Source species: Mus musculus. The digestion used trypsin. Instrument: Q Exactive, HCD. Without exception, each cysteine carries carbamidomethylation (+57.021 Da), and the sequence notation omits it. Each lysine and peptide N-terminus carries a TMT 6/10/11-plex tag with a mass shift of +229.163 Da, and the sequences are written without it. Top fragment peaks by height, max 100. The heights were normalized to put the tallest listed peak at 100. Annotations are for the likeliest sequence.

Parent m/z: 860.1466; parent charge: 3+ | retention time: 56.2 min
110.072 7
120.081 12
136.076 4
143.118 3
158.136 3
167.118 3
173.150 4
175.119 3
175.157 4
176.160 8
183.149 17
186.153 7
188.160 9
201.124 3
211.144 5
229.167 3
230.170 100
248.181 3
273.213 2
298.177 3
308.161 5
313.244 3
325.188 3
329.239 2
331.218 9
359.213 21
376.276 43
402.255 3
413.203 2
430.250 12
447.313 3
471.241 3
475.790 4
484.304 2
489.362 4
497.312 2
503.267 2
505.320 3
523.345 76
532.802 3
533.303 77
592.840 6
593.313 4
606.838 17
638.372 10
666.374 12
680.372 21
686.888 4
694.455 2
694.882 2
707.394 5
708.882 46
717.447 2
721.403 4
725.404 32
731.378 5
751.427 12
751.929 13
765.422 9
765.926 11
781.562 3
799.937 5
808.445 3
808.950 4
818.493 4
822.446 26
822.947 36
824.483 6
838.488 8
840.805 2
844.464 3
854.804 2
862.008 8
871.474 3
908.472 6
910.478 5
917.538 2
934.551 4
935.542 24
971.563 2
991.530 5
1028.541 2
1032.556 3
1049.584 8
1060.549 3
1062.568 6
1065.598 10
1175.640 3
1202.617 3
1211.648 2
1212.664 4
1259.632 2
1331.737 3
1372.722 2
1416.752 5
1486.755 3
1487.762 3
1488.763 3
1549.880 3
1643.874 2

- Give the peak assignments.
    376.28 y(1)+ +K
  523.35 y(2)+ +F
  638.37 y(3)+ +N[+0.9840]
  725.40 y(4)+ +S
  838.49 y(5)+ +I
  935.54 y(6)+ +P
  1049.58 y(7)+ +N
  359.21 b(1)+ +E
  430.25 b(2)+ +A
  593.31 b(3)+ +Y
  475.79 b(4)++ +K
  1065.60 b(5)+ +D
  533.30 b(5)++
  1212.66 b(6)+ +F
  606.84 b(6)++
  680.37 b(7)++ +F
  1416.75 b(8)+ +G
  708.88 b(8)++
  765.42 b(9)++ +I
  1643.87 b(10)+ +N
  822.45 b(10)++
  1028.54 b(14)++
  707.39 y(4)-H2O+
  917.54 y(6)-H2O+
  1032.56 y(7)-NH3+
  331.22 a(1)+
  402.26 a(2)+
  183.15 internal PI-CO
  201.12 internal IS
  211.14 internal PI
  298.18 internal PIS
  325.19 internal INP
  413.20 internal PISN[+0.9840]
  120.08 imm(F)
  136.08 imm(Y)
  230.17 whole tag
  765.93 b(9)++ isotope
  822.95 b(10)++ isotope

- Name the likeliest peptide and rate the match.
  * EAYKDFFGINPISN[+0.9840]FK (0.99)

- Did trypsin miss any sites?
  No cut occurred after K4, so the count is 1.

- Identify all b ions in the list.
  b1, b2, b3, b4, b5, b6, b7, b8, b9, b10 and b14.

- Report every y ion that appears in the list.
  y1, y2, y3, y4, y5, y6 and y7.

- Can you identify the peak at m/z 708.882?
  Peak at m/z 708.882, assigned b(8)++: the first 8 residues (EAYKDFFG), charge 2+.